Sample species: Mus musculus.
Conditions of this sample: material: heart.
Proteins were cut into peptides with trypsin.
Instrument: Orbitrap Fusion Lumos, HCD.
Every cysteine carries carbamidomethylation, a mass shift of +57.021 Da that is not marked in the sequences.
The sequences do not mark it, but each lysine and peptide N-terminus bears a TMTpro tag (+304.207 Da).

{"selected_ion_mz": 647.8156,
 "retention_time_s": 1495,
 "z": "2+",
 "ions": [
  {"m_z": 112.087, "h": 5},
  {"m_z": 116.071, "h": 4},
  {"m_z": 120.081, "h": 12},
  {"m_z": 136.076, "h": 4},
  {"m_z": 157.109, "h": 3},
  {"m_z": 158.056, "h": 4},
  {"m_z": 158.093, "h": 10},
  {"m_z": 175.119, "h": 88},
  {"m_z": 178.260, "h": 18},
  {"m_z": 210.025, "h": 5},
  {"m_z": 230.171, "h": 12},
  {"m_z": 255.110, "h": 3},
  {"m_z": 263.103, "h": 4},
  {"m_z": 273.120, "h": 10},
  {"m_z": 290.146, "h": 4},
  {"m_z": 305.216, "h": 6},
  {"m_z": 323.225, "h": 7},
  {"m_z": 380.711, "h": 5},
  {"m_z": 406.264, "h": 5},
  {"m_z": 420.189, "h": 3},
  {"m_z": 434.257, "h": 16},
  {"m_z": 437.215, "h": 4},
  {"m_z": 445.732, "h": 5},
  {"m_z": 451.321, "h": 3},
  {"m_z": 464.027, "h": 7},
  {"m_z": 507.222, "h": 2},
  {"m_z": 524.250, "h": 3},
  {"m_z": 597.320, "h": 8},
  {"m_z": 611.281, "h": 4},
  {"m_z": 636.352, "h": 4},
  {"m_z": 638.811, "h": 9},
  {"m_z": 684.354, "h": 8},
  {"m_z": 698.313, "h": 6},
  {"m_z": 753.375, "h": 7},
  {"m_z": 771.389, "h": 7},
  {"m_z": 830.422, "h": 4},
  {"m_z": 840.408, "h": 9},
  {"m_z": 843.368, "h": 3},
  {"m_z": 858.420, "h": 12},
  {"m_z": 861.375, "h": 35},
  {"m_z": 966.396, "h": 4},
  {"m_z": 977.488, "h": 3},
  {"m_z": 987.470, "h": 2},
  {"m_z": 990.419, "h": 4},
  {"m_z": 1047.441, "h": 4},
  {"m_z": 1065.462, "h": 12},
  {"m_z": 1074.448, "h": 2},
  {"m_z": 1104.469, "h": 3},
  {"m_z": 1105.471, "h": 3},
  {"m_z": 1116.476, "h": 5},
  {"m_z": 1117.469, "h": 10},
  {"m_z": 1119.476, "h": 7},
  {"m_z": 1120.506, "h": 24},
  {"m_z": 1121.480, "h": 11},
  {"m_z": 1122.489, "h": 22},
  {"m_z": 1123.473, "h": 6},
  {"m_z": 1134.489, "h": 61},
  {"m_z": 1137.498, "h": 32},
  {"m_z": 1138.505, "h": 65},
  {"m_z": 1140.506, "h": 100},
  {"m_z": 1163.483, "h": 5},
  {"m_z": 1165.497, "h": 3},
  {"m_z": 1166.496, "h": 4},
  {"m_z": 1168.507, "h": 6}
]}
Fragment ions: 175.119 -> y_1 | 290.146 -> y_2 | 437.215 -> y_3 | 524.250 -> y_4 | 611.281 -> y_5 | 698.313 -> y_6 | 861.375 -> y_7 | 434.257 -> b_1 | 597.320 -> b_2 | 684.354 -> b_3 | 771.389 -> b_4 | 858.420 -> b_5 | 1120.506 -> b_7 | 157.109 -> y_1-H2O | 158.093 -> y_1-NH3 | 273.120 -> y_2-NH3 | 420.189 -> y_3-NH3 | 507.222 -> y_4-NH3 | 843.368 -> y_7-H2O | 753.375 -> b_4-H2O | 840.408 -> b_5-H2O | 987.470 -> b_6-H2O | 406.264 -> a_1 | 830.422 -> a_5 | 638.811 -> prec-H2O(2+) | 112.087 -> imm(R-NH3) | 120.081 -> imm(F) | 136.076 -> imm(Y) | 305.216 -> whole tag
Potential peptides:
* EYSSSFDR (confidence 99%)
Modifications: only the fixed ones | Calculated mass: 1293.6162 Da | Mass error: +0.4 ppm | Explained intensity: 41% | Protein: Mitochondrial carrier homolog 2 (Mtch2, Q791V5) | Location: 112-119 | Protein's organism: Mus musculus | Measured neutral mass: 1293.617 Da | Stretches of unproven order: none